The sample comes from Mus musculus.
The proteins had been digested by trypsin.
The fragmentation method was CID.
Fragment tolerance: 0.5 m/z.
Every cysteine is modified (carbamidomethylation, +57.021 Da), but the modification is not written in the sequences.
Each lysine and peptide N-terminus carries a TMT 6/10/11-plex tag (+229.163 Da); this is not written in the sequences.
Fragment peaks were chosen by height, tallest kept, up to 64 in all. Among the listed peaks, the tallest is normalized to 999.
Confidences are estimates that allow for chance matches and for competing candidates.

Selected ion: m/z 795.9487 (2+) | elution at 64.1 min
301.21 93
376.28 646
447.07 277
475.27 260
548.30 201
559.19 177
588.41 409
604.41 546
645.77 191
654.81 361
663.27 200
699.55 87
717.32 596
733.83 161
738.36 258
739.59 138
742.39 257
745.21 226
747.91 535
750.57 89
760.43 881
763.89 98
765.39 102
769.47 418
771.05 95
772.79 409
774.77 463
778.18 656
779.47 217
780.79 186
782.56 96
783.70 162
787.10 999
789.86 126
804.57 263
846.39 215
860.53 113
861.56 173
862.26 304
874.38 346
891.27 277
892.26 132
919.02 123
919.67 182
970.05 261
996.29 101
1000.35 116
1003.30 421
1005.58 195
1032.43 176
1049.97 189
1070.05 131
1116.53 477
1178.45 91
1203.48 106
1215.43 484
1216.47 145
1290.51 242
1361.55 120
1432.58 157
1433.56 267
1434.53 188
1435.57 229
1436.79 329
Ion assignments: 376.28 = y1; 475.27 = y2; 588.41 = y3; 717.32 = y4; 846.39 = y5; 1032.43 = y6; 1203.48 = y8; 1290.51 = y9; 645.77 = y9^2; 301.21 = b1; 559.19 = b4; 745.21 = b5; 874.38 = b6; 1003.30 = b7; 1116.53 = b8; 1215.43 = b9; 787.10 = parent-H2O^2; 1216.47 = b9 M+1
Leading candidate: ASGNWEELVK (prob. 0.99)
Modifications: only the fixed ones; Molecular formula: C66[13C]8H117N15[15N]2O21; Error: +0.6 ppm; Matched intensity: 36%; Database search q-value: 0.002; Peptide ends: one end was not made by the enzyme; Order taken from the database: G3-N4